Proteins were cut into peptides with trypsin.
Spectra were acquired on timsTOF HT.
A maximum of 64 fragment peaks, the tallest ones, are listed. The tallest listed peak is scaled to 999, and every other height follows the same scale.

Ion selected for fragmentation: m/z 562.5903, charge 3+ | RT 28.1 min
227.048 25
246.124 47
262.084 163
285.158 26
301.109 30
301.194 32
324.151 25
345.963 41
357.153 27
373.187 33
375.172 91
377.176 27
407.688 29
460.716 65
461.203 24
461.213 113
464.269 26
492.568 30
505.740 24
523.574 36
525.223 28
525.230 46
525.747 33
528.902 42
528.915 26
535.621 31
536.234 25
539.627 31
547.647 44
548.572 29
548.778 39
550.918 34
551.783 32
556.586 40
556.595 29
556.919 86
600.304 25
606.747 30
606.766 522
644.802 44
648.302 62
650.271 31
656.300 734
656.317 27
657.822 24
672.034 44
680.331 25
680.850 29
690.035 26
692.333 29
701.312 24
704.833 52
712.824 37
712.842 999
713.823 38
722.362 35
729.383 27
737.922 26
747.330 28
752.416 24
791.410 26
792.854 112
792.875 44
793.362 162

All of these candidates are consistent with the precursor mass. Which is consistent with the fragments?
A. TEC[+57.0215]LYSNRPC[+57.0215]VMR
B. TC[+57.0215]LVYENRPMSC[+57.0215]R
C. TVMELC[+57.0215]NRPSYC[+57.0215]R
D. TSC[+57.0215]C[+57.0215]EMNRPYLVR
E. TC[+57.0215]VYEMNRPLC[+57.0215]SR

Choice B, TC[+57.0215]LVYENRPMSC[+57.0215]R.

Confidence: near certain, 99%
Peak assignments: 650.271 (y5), 460.716 (y7++), 525.230 (y8++), 606.766 (y9++), 656.300 (y10++), 712.842 (y11++), 792.854 (y12++), 262.084 (b2), 375.172 (b3), 357.153 (b3-H2O), 747.330 (b12-H2O++), 556.586 (p-H2O+++), 556.919 (p-NH3+++), 373.187 (internal-C[+57.0215]LV), 793.362 (y12++ isotope)